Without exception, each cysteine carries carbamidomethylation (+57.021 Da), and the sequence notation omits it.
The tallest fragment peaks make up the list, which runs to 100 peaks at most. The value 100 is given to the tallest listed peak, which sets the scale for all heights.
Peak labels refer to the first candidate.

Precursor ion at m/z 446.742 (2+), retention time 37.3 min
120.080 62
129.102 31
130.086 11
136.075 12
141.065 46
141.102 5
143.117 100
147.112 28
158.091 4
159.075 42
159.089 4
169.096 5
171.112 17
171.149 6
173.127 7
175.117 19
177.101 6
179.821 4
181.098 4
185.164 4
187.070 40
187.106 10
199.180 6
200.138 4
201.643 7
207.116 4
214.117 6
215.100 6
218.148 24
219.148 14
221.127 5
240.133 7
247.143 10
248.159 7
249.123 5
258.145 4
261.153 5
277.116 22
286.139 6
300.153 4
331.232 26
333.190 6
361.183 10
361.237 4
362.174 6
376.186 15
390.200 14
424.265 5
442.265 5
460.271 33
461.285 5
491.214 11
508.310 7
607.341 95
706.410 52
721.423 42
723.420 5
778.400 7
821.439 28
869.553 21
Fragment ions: y1 +K = 147.112, y2 +A = 218.148, y3 +L = 331.232, y4 +E = 460.271, y5 +F = 607.341, y6 +V = 706.410, y7 +D = 821.439, b2 +AD = 187.070, b3 +V = 286.139, y1-H2O = 129.102, y1-NH3 = 130.086, y2-H2O = 200.138, y4-H2O = 442.265, a2 = 159.075, a3 = 258.145, DV-CO internal = 187.106, DV internal = 215.100, VF-CO internal = 219.148, VF internal = 247.143, FE-CO internal = 249.123, FE internal = 277.116, VFE internal = 376.186, FEL internal = 390.200, DVFE internal = 491.214, imm(F) = 120.080
Proposed sequence: ADVFELAK
Probability: 0.99
Also possible: none close
Mods: none | Monoisotopic mass: 891.4702 Da | From protein: Serine/threonine-protein kinase tousled-like 1 (tlk-1, P34314) | Location: 917-924 | Taxon: Caenorhabditis elegans | Measured neutral mass: 891.469 Da | Residues whose order the peaks leave open: none

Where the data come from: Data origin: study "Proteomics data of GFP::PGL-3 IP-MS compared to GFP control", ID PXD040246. The sample material stems from Caenorhabditis elegans. Immunoprecipitation-mass spectrometry was used to identify protein components of PGL granules in heat-stressed Caenorhabditis elegans embryos. GFP::PGL-3 was pulled down with GFP-Trap beads from extracts of embryos grown at 26 °C and compared with a GFP-only control pull-down. Conditions of this sample: material: embryos; treatment: heat stress (26 °C); extract: GFP-Trap immunoprecipitation. enzyme=trypsin. The instrument was Orbitrap Exploris 480, and the fragmentation method was HCD.